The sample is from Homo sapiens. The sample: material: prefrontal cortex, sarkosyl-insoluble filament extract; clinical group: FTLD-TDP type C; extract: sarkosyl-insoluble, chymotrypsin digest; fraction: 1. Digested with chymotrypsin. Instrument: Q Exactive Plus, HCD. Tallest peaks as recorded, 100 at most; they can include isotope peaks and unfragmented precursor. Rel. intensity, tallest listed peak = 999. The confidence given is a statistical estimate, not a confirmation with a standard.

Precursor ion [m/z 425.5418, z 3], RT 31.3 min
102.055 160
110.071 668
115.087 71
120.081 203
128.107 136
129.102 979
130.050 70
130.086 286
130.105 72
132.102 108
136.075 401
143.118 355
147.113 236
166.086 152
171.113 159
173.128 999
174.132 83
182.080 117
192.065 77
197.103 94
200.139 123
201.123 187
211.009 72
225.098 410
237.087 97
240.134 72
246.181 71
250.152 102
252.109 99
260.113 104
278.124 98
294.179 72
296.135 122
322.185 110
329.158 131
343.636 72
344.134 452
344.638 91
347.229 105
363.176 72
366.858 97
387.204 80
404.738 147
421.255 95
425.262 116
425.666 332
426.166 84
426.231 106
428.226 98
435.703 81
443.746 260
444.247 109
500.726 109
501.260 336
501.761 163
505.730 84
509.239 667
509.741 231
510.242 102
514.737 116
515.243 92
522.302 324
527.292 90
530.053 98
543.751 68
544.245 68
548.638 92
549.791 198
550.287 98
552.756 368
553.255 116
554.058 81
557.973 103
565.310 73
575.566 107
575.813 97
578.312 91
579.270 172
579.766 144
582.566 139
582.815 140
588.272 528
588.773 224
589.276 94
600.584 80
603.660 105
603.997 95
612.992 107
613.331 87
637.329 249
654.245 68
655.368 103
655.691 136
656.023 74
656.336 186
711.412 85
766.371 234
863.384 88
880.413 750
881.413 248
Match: VASHNEDTVRF - near certain, 99%
Mods: none
Elemental formula: C54H83N17O19
Error: -1.2 ppm
Cleavages seen: 9 of 10
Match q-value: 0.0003
Protein: Proline dehydrogenase 1, mitochondrial (PRODH, O43272)
Measured neutral mass: 1273.604 Da
Residues whose order the peaks leave open: S3-H4
Peak labels:
ion	m/z
y7	880.413
immonium H	110.071
y10^2	588.272
y9^2	552.756
a2	143.118
y4	522.302
y5	637.329
y7+i	881.413
y6	766.371
y10^2+i	588.773
immonium F	120.081
y10-18^2	579.270
immonium E	102.055
b2	171.113
y1	166.086
internal ASH	296.135
y9^2+i	553.255
y2	322.185
y8-17^2	500.726
internal ASH-18	278.124
y3	421.255
y10^2+2i	589.276
y7-17	863.384
b3-18	240.134
y9-17^2	544.245
y9-18^2	543.751